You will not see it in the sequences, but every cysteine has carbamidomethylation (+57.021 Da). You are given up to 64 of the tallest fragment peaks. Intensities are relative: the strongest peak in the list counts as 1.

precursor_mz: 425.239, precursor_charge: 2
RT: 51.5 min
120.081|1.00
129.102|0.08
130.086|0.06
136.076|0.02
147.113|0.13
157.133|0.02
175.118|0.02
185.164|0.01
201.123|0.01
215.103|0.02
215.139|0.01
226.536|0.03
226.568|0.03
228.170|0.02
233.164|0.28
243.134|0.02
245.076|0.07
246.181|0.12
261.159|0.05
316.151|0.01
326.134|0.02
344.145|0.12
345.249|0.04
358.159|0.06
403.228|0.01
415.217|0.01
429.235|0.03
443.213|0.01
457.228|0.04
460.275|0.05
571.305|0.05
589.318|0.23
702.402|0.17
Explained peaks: 147.113 y1+ | 246.181 y2+ | 345.249 y3+ | 460.275 y4+ | 589.318 y5+ | 702.402 y6+ | 261.159 b2+ | 129.102 y1-H2O+ | 130.086 y1-NH3+ | 228.170 y2-H2O+ | 571.305 y5-H2O+ | 233.164 a2+ | 215.103 int DV | 215.139 int LE-CO | 243.134 int LE | 245.076 int ED | 326.134 int EDV-H2O | 344.145 int EDV | 358.159 int LED | 443.213 int EDVV | 457.228 int LEDV | 120.081 imm. F
Putative peptide: FLEDVVK (99%)
PTMs: none | Chemical formula: C40H64N8O12 | Theoretical neutral mass: 848.4644 Da | Intensity explained: 93% | Source protein: Carbohydrate ABC transporter membrane protein 2, CUT1 family (Ferpe_0195, H9UA03) | Organism: Fervidobacterium pennivorans | Observed mass: 848.463 Da | Stretches of unproven order: none

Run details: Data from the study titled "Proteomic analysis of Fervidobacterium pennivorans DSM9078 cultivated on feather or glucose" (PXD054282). The sample was obtained from Fervidobacterium pennivorans DSM 9078. The digest was prepared with trypsin. Instrument | Orbitrap Exploris 480.